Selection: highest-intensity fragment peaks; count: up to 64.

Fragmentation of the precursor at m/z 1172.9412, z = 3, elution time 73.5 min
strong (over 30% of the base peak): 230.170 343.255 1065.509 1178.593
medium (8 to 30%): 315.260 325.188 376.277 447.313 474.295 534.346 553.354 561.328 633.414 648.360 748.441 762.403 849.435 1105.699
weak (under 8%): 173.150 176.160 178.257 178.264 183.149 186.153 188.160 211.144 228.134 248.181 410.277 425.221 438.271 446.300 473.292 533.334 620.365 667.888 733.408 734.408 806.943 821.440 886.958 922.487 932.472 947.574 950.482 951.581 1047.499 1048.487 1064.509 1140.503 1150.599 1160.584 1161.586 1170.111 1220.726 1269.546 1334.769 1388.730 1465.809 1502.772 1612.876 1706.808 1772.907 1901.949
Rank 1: (+229.16)-LMSSNSTDLPLNIEC(+57.02)FMNDK(+229.16)DVSAK(+229.16) (99%)
PTMs: a TMT 6/10/11-plex tag on the N-terminus, carbamidomethylation on C15, a TMT 6/10/11-plex tag on K20 and a TMT 6/10/11-plex tag on K25
Error: +2.8 ppm
Cleavages seen: 23 of 24
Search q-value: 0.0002
Order taken from the database: P10-L11
Ion assignments: int LP-CO = 183.149; int LP = 211.144; int LN = 228.134; whole tag = 230.170; a1+ = 315.260; int PLN = 325.188; b1+ = 343.255; y1+ = 376.277; int LPLN = 438.271; a2+ = 446.300; y2+ = 447.313; int DK(+229.16) = 473.292; b2+ = 474.295; a3+ = 533.334; y3+ = 534.346; y6++ = 553.354; b3+ = 561.328; a4+ = 620.365; y4+ = 633.414; b4+ = 648.360; y8++ = 667.888; y9++ = 733.408; a5+ = 734.408; y5+ = 748.441; b5+ = 762.403; y10++ = 806.943; a6+ = 821.440; b6+ = 849.435; y11++ = 886.958; a7+ = 922.487; b7-H2O+ = 932.472; b7+ = 950.482; b8-H2O+ = 1047.499; b8-NH3+ = 1048.487; b8+ = 1065.509; y6+ = 1105.699; a9+ = 1150.599; b9-H2O+ = 1160.584; b9-H2O+ iso1 = 1161.586; y16++ = 1170.111; b9+ = 1178.593; y7+ = 1220.726; y8+ = 1334.769; b11+ = 1388.730; y9+ = 1465.809; b12+ = 1502.772; y10+ = 1612.876; y11+ = 1772.907; y12+ = 1901.949

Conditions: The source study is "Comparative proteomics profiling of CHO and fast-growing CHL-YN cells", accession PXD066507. This one is from Cricetulus griseus. Sample details: tmt channels: CHO-K1-IgG cells, CHL-YN-IgG cells, lung tissue (triplicates); fraction: 12. The digesting enzyme was trypsin. Spectra were acquired by HCD fragmentation; the instrument was Orbitrap Fusion Lumos.